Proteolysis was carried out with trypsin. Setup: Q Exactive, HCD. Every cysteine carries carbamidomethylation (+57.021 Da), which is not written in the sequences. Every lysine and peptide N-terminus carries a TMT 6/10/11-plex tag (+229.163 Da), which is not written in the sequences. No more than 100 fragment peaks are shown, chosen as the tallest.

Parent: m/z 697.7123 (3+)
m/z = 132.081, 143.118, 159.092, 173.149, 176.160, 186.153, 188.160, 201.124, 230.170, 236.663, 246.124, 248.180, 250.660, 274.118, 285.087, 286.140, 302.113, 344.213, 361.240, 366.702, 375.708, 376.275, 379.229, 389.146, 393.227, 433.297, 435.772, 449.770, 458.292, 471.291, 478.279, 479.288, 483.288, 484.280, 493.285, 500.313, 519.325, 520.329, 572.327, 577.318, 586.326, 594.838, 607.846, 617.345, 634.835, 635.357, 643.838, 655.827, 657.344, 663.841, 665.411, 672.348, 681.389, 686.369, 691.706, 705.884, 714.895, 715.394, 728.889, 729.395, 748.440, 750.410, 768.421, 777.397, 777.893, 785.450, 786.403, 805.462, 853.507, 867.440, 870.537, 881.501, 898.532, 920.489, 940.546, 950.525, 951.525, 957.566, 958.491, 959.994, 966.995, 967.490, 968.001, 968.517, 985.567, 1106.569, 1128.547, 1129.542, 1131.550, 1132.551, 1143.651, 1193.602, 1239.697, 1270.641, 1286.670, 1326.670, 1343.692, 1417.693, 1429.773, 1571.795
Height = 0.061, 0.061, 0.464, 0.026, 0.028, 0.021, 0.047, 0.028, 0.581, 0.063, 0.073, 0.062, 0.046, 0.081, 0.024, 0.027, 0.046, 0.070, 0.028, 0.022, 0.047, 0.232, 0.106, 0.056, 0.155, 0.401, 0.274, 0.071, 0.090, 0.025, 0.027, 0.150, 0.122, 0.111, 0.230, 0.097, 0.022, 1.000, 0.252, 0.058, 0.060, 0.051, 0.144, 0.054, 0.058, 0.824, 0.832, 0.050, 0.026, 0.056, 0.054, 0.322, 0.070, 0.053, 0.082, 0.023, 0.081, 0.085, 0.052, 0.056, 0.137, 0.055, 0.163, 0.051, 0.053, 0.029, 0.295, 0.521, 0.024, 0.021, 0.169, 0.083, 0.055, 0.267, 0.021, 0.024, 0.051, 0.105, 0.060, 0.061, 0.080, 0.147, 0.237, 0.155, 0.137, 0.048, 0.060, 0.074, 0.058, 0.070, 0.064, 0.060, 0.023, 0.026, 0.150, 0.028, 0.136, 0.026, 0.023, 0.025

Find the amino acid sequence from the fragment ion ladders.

The precursor at m/z 697.7123, charge 3+, has a neutral mass of 2090.115 Da.

Reading the y ions from the C-terminus, with water plus a proton (19.018) as the start:
y1 376.275: +357.257 = K(+229.16)
y2 433.297: +57.022 = G
y3 520.329: +87.032 = S
y4 635.357: +115.028 = D
y5 748.440: +113.083 = L/I
y6 805.462: +57.022 = G
y7 920.489: +115.027 = D
y8 1106.569: +186.080 = W
y9 1193.602: +87.033 = S
From the final y ion to the full peptide (MH+): 897.52 = a gap of unknown composition

We read the b series from the N-terminus, starting from a proton (1.007):
b1 344.213: +343.206 = N with the terminal +229.16
b2 500.313: +156.100 = R
b? 785.450: +285.137 = possibly E + R, or V + W
b? 898.532: +113.082 = L/I
b? 985.567: +87.035 = S
b? 1286.670: +301.103 = possibly D + W
b? 1343.692: +57.022 = G
b? 1571.795: +228.103 = possibly D + L/I, or E + V, or M + P, or N + N
Beyond the last b ion, up to the whole peptide (MH+, less water): 501.32 = a gap of unknown composition

Sequence with mass gaps: NR<285.137>LSWDGLDSGK. L = Leu or Ile.

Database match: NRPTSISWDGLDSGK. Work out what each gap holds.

Gap 285.137 -> PTS (285.132)
Calculated mass 2090.116 Da; observed 2090.115 Da.

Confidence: 0.99
Fragment annotation: 159.092 [immonium W], 201.124 [int SI], 230.170 [intact tag], 246.124 [int SW-CO], 250.660 [b2 2+], 274.118 [int SW], 286.140 [int PTS], 302.113 [int WD], 344.213 [b1], 376.275 [y1], 389.146 [int SWD], 393.227 [b5 2+], 433.297 [y2], 449.770 [b6 2+], 483.288 [b2-NH3], 484.280 [b7-H2O 2+], 493.285 [b7 2+], 500.313 [b2], 520.329 [y3], 577.318 [b8-H2O 2+], 586.326 [b8 2+], 617.345 [y4-H2O], 634.835 [b9-H2O 2+], 635.357 [y4], 643.838 [b9 2+], 663.841 [b10-NH3 2+], 672.348 [b10 2+], 681.389 [b4-NH3], 691.706 [precursor-H2O 3+], 728.889 [b11 2+], 729.395 [b11 2+ M+1], 748.440 [y5], 768.421 [b5-NH3], 777.397 [b12-H2O 2+], 777.893 [b12-NH3 2+], 785.450 [b5], 786.403 [b12 2+], 805.462 [y6], 870.537 [a6], 881.501 [b6-NH3], 898.532 [b6], 920.489 [y7], 957.566 [a7], 985.567 [b7], 1106.569 [y8], 1193.602 [y9], 1286.670 [b9], 1326.670 [b10-NH3], 1343.692 [b10], 1571.795 [b12]